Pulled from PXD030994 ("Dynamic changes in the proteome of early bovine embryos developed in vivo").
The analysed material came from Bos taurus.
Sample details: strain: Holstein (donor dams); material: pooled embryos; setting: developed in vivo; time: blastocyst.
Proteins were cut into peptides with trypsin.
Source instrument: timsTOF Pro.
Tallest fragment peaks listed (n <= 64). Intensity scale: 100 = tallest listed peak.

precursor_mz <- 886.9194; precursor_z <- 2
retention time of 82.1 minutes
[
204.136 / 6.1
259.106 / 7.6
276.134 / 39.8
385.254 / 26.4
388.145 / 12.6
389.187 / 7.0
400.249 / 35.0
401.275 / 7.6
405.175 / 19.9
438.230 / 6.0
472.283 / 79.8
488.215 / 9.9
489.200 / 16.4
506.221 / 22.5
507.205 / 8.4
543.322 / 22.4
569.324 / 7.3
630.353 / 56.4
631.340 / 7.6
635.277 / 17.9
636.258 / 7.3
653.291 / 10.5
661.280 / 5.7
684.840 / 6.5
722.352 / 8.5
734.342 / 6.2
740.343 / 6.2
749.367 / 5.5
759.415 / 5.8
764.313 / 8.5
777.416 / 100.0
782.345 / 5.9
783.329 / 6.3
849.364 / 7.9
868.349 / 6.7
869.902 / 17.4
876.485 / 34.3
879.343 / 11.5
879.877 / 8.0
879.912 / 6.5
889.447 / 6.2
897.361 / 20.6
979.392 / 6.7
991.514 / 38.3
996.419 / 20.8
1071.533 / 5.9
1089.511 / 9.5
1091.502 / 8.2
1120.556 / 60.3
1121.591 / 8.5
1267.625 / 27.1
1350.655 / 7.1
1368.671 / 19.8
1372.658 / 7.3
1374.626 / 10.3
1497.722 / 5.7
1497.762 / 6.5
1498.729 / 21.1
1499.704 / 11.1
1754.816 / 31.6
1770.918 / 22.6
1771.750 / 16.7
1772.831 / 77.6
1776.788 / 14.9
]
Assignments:
259.11 → b2-NH3
276.13 → b2
385.25 → y3
388.15 → b3-NH3
405.18 → b3
472.28 → y4
488.22 → b4-H2O
489.20 → b4-NH3
506.22 → b4
507.21 → int ETFE
543.32 → y5
630.35 → y6
635.28 → b5-H2O
636.26 → b5-NH3
653.29 → b5
684.84 → y12 2+
749.37 → y13 2+
759.42 → y7-H2O
764.31 → b6-H2O
777.42 → y7
876.49 → y8
879.34 → b7-H2O
897.36 → b7
979.39 → b8-NH3
991.51 → y9
996.42 → b8
1120.56 → y10
1267.63 → y11
1350.66 → y12-H2O
1368.67 → y12
1497.72 → y13
1772.83 → precursor
Leading candidate: FQETFEDVFSASPLR - high, 95%
Modifications: none | Chemical formula: C81H117N19O26 | Theoretical neutral mass: 1771.8417 Da | Explained intensity: 70% | From protein: Tartrate-resistant acid phosphatase type 5 (ACP5, E1B8A0) | Order not fixed by the main ion series: F1-Q2, P13-R15